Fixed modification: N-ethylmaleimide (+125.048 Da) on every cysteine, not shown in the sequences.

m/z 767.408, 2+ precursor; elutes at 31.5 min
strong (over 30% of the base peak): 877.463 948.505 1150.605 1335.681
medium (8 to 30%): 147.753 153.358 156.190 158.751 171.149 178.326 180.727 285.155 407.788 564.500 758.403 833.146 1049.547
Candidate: VVGGATTAPSVASTSTK [fairly high]
Mods: none | Monoisotopic mass: 1532.8046 Da | Share of listed intensity explained: 71% | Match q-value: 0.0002 | Observed mass: 1532.801 Da
What each peak is:
ion	m/z
a2	171.149
int VGGA	285.155
parent-H2O++	758.403
y9	877.463
y10	948.505
y11	1049.547
y12	1150.605
y15	1335.681

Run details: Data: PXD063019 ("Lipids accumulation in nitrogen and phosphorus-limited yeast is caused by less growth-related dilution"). The study's record names Yarrowia lipolytica and Rhodotorula toruloides. Sample details: strain: IFO0880; material: cells; method: label-free data-dependent acquisition, Orbitrap Fusion Lumos. Protein cleavage by trypsin. Fragmentation type: HCD.